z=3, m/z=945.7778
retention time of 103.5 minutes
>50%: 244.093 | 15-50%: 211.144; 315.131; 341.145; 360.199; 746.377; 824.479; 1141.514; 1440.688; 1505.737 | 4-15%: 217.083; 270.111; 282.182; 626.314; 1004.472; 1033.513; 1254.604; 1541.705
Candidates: {"DAGAFAAYLVDAETGELHEEGLTDGQR": "90%"}
Chemical formula: C121H183N33O46
Theoretical neutral mass: 2834.2995 Da
Mass error: +4.3 ppm
Matched intensity: 69%
Cleavages seen: 9 of 26
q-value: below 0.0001
Measured neutral mass: 2834.312 Da
Order not fixed by the main ion series: D1-G3, F5-E13, G15-E16, G21-D24, G25-R27
Labelled peaks: 360.199 [y_3], 746.377 [y_7], 1004.472 [y_9], 1141.514 [y_10], 1254.604 [y_11], 1440.688 [y_13], 1541.705 [y_14], 244.093 [b_3], 315.131 [b_4], 217.083 [int. TD]

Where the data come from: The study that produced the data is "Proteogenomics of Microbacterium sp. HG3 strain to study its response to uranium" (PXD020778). The sample was sourced from Microbacterium sp. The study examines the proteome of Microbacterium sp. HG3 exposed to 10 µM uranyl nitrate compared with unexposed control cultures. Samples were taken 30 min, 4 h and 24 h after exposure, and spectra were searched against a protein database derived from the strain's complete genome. Sample details: strain: HG3. enzyme=trypsin. MS instrument: Q Exactive HF.